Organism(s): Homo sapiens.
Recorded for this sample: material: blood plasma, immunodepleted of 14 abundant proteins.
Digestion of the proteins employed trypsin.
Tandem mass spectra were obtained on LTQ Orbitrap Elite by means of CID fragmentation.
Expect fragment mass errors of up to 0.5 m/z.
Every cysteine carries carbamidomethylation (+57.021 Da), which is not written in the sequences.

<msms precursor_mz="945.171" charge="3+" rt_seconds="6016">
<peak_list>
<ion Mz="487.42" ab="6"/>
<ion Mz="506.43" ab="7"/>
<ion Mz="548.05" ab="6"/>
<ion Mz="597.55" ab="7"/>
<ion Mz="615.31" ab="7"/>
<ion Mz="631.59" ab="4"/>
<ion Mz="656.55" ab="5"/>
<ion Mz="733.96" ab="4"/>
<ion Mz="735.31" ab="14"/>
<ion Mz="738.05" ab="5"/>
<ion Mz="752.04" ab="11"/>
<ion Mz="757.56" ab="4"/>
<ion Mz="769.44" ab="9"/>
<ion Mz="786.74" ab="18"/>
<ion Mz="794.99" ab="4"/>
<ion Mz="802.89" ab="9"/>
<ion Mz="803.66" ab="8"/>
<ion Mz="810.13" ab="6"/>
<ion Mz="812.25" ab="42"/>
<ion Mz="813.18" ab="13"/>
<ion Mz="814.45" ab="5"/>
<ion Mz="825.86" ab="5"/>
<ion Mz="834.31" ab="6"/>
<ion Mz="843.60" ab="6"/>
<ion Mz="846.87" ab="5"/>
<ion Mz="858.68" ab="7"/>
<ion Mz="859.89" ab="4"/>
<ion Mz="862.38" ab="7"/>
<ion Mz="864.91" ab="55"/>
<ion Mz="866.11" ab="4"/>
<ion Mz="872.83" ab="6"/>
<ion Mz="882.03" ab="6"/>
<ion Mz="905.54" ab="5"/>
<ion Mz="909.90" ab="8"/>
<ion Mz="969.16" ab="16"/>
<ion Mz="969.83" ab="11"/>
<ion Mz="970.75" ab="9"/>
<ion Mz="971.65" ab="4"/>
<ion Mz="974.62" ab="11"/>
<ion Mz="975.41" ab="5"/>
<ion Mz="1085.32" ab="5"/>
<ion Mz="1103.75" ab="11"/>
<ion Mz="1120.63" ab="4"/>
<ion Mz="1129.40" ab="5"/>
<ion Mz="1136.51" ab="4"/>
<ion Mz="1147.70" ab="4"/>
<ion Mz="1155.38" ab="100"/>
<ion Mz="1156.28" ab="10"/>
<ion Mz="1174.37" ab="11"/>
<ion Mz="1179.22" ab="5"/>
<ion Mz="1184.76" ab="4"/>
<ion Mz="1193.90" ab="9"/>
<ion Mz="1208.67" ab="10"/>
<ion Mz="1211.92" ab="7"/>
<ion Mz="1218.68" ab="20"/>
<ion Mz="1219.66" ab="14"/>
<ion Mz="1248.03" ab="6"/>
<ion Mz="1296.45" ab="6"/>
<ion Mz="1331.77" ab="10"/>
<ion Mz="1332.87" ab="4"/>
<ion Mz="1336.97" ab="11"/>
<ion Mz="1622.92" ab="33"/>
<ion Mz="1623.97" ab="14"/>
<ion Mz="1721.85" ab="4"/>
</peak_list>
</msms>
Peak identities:
* 487.42 = y4
* 843.60 = y7 +QLD
* 974.62 = y8 +M
* 1103.75 = y9 +E
* 1218.68 = y10 +D
* 1331.77 = y11 +L
* 735.31 = y12 2+ +H
* 1622.92 = y14 +PG
* 812.25 = y14 2+
* 1721.85 = y15 +V
* 1155.38 = y20 2+
* 1248.03 = y22 2+ +GK
* 1296.45 = y23 2+ +P
* 864.91 = y23 3+
* 506.43 = b9 2+
* 1211.92 = b11 +TV
* 752.04 = b14 2+ +PGH
* 1174.37 = b21 2+
* 757.56 = a7
* 1219.66 = y10 13C
* 1332.87 = y11 13C
* 1623.97 = y14 13C
Peptide call: [Formyl]-ITPGKPYILTVPGHLDEMQLDIQAR (prob. 75%); else IT[Formyl]PGKPYILTVPGHLDEMQLDIQAR (prob. 5%)